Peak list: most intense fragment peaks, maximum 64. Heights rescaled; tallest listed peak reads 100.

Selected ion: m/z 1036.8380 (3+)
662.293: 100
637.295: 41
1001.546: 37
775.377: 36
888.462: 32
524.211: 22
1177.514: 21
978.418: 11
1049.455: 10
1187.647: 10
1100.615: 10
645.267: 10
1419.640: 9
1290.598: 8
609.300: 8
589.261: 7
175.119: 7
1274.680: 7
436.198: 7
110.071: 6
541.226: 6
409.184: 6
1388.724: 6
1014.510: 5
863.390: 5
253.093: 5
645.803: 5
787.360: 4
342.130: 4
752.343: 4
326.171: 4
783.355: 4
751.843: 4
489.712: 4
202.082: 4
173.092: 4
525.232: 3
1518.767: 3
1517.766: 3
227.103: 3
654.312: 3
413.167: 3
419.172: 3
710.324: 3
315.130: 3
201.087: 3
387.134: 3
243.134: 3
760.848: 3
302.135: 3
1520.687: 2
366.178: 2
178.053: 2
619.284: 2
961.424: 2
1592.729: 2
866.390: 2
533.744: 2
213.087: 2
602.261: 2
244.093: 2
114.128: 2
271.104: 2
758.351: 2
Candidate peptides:
#1 DGVHDIPEDAQLETAENSSVIIIPEC[Carbamidomethyl]TR (prob. 0.90)
PTMs: carbamidomethylation on C26; Elemental formula: C130H210N36O50S; Error: +6.6 ppm; Bonds covered: 21 of 27; From protein: Titin (Ttn, A2ASS6)
Assigned peaks:
| m/z | ion |
|---|---|
| 175.119 | y1 +R |
| 436.198 | y3 +C[Carbamidomethyl]T |
| 662.293 | y5 +PE |
| 775.377 | y6 +I |
| 888.462 | y7 +I |
| 1001.546 | y8 +I |
| 1100.615 | y9 +V |
| 1187.647 | y10 +S |
| 1274.680 | y11 +S |
| 1388.724 | y12 +N |
| 1517.766 | y13 +E |
| 409.184 | b4 |
| 524.211 | b5 +D |
| 637.295 | b6 +I |
| 863.390 | b8 +PE |
| 978.418 | b9 +D |
| 489.712 | b9++ |
| 1049.455 | b10 +A |
| 525.232 | b10++ |
| 1177.514 | b11 +Q |
| 589.261 | b11++ |
| 1290.598 | b12 +L |
| 645.803 | b12++ |
| 1419.640 | b13 +E |
| 710.324 | b13++ |
| 1520.687 | b14 +T |
| 760.848 | b14++ |
| 961.424 | b18++ |
| 419.172 | y3-NH3 |
| 645.267 | y5-NH3 |
| 758.351 | y6-NH3 |
| 619.284 | b6-H2O |
| 751.843 | b14-H2O++ |
| 787.360 | b15-H2O++ |
| 609.300 | a6 |
| 173.092 | internal-TA |
| 201.087 | internal-AE |
| 202.082 | internal-NS |
| 227.103 | internal-PE |
| 243.134 | internal-LE |
| 244.093 | internal-EN |
| 253.093 | internal-HD |
| 302.135 | internal-ETA |
| 315.130 | internal-DAQ |
| 326.171 | internal-DIP |
| 342.130 | internal-PED |
| 366.178 | internal-HDI |
| 387.134 | internal-PEC[Carbamidomethyl] |
| 413.167 | internal-PEDA |
| 541.226 | internal-PEDAQ |
| 654.312 | internal-PEDAQL |
| 110.071 | immonium H |
| 752.343 | b14-H2O++ M+1 |
| 1518.767 | y13 M+1 |

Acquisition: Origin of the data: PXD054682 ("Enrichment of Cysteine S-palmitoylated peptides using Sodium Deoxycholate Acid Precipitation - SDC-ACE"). Organisms in this study: Acyrthosiphon pisum and Mus musculus. The sample: material: tissue membrane protein fraction (pooled TMT mix of six tissues); tmt channels: kidney, heart, brain, liver, brown adipose tissue, white adipose tissue (2 replicates each), tissue mixture; extract: SDC-ACE enriched de-palmitoylated peptides; method: TMTpro labelling, high pH RP fractionation, Orbitrap Exploris 480, HCD; fraction: high pH fraction 05. Protein digestion was performed with trypsin. Fragmented by HCD.